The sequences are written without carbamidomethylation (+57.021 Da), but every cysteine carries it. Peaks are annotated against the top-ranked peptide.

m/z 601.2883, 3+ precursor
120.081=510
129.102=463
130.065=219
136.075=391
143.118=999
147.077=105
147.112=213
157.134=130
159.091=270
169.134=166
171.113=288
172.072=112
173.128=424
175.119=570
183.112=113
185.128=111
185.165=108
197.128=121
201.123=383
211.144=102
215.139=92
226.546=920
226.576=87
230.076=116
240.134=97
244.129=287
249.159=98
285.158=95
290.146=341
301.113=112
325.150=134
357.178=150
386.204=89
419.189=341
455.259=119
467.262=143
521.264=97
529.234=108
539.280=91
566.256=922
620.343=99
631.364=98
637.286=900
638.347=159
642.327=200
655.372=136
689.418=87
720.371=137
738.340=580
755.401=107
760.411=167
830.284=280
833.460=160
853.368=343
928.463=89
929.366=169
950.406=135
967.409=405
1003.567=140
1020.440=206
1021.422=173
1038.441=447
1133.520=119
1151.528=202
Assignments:
| m/z | ion |
|---|---|
| 147.112 | y1+ +K |
| 631.364 | y5+ |
| 760.411 | y6+ +E |
| 830.284 | b7+ |
| 929.366 | b8+ +V |
| 129.102 | y1-H2O+ |
| 120.081 | F immonium |
Top candidate: GFEHDEDVLEEELLK [favoured]

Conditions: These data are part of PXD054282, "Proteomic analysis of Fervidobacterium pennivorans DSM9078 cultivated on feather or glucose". Source organism: Fervidobacterium pennivorans DSM 9078. Peptides were generated by digestion with trypsin. Measured on Orbitrap Exploris 480.